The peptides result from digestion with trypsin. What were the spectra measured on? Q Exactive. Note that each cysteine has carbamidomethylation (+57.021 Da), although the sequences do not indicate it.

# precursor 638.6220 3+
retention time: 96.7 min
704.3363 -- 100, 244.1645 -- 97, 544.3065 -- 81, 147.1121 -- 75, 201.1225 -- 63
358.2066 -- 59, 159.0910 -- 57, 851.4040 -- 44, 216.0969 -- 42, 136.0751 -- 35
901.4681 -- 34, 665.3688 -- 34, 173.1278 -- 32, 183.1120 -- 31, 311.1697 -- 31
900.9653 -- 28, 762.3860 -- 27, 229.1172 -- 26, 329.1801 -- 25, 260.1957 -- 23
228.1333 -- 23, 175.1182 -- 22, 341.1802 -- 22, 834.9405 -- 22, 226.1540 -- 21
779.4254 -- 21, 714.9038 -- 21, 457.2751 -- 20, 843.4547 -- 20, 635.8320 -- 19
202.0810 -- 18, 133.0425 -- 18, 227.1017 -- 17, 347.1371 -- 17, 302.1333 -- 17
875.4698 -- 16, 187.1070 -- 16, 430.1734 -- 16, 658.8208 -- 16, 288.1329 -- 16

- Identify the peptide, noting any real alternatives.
    ISQMTWDSNFCSVNPK - 99%

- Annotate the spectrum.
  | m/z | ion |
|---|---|
| 133.0425 | immonium C(cam) |
| 147.1121 | y1 |
| 159.0910 | immonium W |
| 173.1278 | a2 |
| 183.1120 | b2-H2O |
| 187.1070 | int(SV) |
| 201.1225 | b2 |
| 202.0810 | int(SN) |
| 216.0969 | int(SQ) |
| 226.1540 | y2-H2O |
| 244.1645 | y2 |
| 288.1329 | int(TW) |
| 311.1697 | b3-H2O |
| 329.1801 | b3 |
| 341.1802 | y3-NH3 |
| 347.1371 | int(SQM) |
| 358.2066 | y3 |
| 457.2751 | y4 |
| 544.3065 | y5 |
| 704.3363 | y6 |
| 851.4040 | y7 |

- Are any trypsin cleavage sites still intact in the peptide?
  Missed cleavages: none.

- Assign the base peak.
  mz=704.3363; ion=y6; description=the last 6 residues (CSVNPK), charge 1+

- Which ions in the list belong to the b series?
  b2 and b3.